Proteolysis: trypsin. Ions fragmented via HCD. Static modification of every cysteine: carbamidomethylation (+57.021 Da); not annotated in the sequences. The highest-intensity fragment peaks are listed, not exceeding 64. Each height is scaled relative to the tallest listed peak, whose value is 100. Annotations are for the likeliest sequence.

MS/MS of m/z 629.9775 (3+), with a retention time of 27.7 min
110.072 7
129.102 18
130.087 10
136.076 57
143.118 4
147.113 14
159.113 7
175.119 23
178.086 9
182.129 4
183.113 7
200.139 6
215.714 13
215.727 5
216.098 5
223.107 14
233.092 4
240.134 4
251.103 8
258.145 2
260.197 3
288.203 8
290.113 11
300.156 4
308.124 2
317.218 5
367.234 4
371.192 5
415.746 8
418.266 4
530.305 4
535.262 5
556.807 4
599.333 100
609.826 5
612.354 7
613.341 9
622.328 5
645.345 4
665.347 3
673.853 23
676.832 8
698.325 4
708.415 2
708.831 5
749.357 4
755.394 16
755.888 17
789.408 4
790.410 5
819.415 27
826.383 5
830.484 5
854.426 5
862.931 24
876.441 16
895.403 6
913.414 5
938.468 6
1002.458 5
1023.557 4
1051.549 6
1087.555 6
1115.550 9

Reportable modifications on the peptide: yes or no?
No modification to report.

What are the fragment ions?
175.12 y1 +R, 830.48 y6, 415.75 y6++, 609.83 y10++, 645.35 y11++ +A, 673.85 y12++ +G, 755.39 y13++ +Y, 819.42 y15++ +GA, 862.93 y16++ +S, 251.10 b2 +YS, 308.12 b3 +G, 665.35 y12-NH3++, 854.43 y16-NH3++, 233.09 b2-H2O, 290.11 b3-H2O, 223.11 a2, 216.10 SGA internal, 240.13 ASV-H2O internal, 258.15 ASV internal, 136.08 Imm-Y

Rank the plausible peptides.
{"YSGAYGASVSDEELKRR": "near certain, 99%"}

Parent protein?
MICOS complex subunit MIC19 (CHCHD3, Q9NX63, Homo sapiens), residues 49 to 65.

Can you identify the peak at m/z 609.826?
The signal at m/z 609.826 is annotated y10++: the last 10 residues (SVSDEELKRR), charge 2+.

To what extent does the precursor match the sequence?
The error is -0.8 ppm relative to the theoretical m/z of 629.9780.